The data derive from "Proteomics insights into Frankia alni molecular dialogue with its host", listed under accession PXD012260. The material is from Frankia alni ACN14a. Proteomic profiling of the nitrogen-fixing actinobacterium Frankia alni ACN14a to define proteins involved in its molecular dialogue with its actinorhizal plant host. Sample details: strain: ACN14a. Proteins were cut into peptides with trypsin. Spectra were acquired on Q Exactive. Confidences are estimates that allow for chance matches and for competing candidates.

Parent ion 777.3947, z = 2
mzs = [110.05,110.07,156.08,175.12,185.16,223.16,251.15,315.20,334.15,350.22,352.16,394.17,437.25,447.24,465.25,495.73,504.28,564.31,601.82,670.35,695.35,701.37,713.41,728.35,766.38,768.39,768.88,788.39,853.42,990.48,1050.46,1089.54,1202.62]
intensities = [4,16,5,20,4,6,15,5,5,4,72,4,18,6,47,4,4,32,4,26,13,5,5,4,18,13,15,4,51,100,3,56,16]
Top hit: VDHLVHSAGAYASAR (confidence 99%)
Monoisotopic mass: 1552.7746 Da; Mass error: +0.1 ppm; Share of listed intensity explained: 94%; Protein: Short-chain type dehydrogenase/reductase (FRAAL6245, Q0RCF7); Organism: Frankia alni; Neutral mass: 1552.775 Da
Marked peaks: immonium H (110.07), y1 (175.12), int(HL-CO) (223.16), int(HL) (251.15), b3-H2O (334.15), int(HLV) (350.22), b3 (352.16), a4 (437.25), b4-H2O (447.24), b4 (465.25), y10 2+ (495.73), b5 (564.31), y12 2+ (601.82), y13 2+ (670.35), y7 (695.35), b6 (701.37), y8 (766.38), p-H2O 2+ (768.39), p-NH3 2+ (768.88), b7 (788.39), y9 (853.42), y10 (990.48), y11 (1089.54), y12 (1202.62)